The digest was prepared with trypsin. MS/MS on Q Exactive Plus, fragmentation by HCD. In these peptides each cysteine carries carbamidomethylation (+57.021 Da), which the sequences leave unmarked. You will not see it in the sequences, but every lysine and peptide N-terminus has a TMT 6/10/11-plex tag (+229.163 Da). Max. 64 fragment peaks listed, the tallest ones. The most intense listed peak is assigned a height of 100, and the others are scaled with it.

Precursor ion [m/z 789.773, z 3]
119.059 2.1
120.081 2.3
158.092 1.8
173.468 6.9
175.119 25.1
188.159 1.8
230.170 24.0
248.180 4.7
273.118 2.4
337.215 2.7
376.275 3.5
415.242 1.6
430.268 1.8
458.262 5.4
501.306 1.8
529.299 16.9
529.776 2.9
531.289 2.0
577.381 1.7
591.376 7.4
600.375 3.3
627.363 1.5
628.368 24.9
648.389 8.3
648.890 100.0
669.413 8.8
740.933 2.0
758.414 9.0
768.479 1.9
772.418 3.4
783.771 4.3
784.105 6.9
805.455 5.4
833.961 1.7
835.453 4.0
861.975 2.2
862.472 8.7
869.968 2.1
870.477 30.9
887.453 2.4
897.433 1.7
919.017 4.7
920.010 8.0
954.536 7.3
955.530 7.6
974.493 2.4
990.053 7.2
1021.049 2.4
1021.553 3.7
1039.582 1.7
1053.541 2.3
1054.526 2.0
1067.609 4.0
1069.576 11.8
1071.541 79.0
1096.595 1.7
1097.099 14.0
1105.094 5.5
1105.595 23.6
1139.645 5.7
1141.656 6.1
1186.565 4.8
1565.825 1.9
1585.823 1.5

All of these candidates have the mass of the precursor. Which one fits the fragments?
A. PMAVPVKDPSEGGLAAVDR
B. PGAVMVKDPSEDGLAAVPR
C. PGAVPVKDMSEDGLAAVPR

A - PMAVPVKDPSEGGLAAVDR.

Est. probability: 99%
What each peak is: {"y1-NH3": 158.092, "y1": 175.119, "intact tag": 230.170, "y2-NH3": 273.118, "a2": 430.268, "b2": 458.262, "a3": 501.306, "b3": 529.299, "y5": 531.289, "b7(2+)": 591.376, "a4": 600.375, "b4": 628.368, "b8(2+)": 648.890, "PVKD internal": 669.413, "b10(2+)": 740.933, "y8": 758.414, "y13(2+)": 772.418, "parent-H2O(3+)": 783.771, "parent-NH3(3+)": 784.105, "b11(2+)": 805.455, "b12(2+)": 833.961, "b13(2+)": 862.472, "y15(2+)": 870.477, "y9": 887.453, "b14(2+)": 919.017, "y16(2+)": 920.010, "b15(2+)": 954.536, "y17(2+)": 955.530, "y10": 974.493, "b16(2+)": 990.053, "y18(2+)": 1021.049, "y18(2+) isotope": 1021.553, "b17(2+)": 1039.582, "y11": 1071.541, "b18(2+)": 1097.099, "y12": 1186.565}